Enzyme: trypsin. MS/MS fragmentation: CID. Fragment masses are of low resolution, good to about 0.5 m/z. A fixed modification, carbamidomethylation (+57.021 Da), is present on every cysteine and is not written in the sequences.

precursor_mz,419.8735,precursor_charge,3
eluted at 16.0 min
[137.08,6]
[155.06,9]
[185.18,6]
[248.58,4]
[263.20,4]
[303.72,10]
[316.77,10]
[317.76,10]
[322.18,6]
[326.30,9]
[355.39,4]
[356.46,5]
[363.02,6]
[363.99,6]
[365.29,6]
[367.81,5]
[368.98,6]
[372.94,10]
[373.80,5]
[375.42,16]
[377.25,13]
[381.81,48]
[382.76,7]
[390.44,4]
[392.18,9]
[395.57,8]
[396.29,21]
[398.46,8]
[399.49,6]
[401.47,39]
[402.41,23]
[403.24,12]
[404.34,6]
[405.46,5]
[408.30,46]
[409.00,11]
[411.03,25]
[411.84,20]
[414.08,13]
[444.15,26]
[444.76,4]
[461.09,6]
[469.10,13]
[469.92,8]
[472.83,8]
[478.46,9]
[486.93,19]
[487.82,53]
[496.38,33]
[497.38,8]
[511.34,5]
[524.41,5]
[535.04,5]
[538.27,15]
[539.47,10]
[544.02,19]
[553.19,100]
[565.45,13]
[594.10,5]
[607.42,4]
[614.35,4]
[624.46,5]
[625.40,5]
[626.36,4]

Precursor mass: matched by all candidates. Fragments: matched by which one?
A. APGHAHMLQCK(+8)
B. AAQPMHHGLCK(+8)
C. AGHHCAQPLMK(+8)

The answer is AGHHCAQPLMK(+8), option C.

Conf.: near certain
Labelled peaks:
y1: 155.06
b6²⁺: 317.76
b7²⁺: 381.81
precursor-H2O³⁺: 414.08
b9²⁺: 486.93
y4: 496.38
y4 isotope: 497.38
y9²⁺: 565.45
y5: 624.46